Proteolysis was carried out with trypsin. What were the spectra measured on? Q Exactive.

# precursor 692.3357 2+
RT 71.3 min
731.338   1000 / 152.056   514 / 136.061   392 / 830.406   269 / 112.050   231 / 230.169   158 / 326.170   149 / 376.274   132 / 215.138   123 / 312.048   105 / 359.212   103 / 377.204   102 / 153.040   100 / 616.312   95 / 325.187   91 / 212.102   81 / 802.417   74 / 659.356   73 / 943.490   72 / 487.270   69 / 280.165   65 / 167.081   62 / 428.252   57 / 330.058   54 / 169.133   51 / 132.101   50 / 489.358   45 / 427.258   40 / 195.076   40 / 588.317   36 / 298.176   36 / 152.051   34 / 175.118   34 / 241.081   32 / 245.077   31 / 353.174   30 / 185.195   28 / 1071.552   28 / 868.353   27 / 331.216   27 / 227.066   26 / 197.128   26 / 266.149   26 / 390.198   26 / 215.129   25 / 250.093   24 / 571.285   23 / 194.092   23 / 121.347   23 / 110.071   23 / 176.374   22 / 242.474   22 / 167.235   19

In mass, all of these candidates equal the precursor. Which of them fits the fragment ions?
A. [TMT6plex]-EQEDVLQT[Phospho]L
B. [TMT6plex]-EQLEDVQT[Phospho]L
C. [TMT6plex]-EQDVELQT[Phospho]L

Choice A, [TMT6plex]-EQEDVLQT[Phospho]L.

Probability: 99%
Interpreted peaks: 132.101 y1 +L; 359.212 b1 +[TMT6plex]-E; 487.270 b2 +Q; 616.312 b3 +E; 731.338 b4 +D; 830.406 b5 +V; 943.490 b6 +L; 1071.552 b7 +Q; 215.138 y2-H3PO4; 331.216 a1; 588.317 a3; 802.417 a5; 230.169 whole tag